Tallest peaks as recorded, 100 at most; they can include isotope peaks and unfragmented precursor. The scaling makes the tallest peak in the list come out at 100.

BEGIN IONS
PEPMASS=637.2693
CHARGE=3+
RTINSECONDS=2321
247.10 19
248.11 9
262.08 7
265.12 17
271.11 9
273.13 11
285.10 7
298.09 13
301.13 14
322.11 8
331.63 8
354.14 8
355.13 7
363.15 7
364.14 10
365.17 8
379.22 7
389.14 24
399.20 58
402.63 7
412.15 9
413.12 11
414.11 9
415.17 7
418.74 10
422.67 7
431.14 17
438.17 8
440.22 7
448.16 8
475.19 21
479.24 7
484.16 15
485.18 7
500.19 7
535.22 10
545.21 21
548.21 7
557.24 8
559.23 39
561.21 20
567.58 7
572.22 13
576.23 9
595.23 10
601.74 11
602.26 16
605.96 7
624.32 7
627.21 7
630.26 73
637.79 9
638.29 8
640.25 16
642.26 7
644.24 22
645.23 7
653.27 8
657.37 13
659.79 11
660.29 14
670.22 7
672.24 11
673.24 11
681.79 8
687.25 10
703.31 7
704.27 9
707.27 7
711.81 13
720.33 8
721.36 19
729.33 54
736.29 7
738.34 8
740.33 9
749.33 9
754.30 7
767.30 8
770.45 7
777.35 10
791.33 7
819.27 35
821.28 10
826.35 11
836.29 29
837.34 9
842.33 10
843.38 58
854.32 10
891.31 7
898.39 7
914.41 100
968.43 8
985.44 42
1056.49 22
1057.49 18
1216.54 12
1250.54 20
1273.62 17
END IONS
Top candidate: EYNWNM(ox)AAANVAC(cam)HDK
Estimated probability: 99%
Formula: C80H116N24O27S2
Mass error: -1.2 ppm
Explained intensity: 46%
From protein: LOW QUALITY PROTEIN: complement factor I (cfi, A0ABM3EF61)
Position in protein: 231-246
Peak labels: 914.41 y8, 630.26 y5, 399.20 y3, 843.38 y7, 729.33 y6, 985.44 y9, 559.23 y4, 836.29 b6-H2O, 389.14 b3-H2O, 1056.49 y10, 1057.49 y10 isotope, 265.12 a2, 602.26 y11^2+, 484.16 internal AC(cam)HD, 301.13 internal NW, 1216.54 b11-CH4SO, 413.12 internal C(cam)HD, 826.35 y7-NH3, 854.32 b6, 968.43 y9-NH3, 365.17 y6^2+, 448.16 internal WNM(ox), 707.27 b5, 415.17 internal NWN, 262.08 internal NM(ox)

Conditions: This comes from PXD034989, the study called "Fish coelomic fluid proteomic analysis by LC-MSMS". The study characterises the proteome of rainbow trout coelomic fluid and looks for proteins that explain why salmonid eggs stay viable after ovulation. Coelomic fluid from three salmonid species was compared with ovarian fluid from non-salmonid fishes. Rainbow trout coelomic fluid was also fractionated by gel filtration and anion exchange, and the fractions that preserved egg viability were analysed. enzyme=trypsin. Analysis was carried out on timsTOF Pro.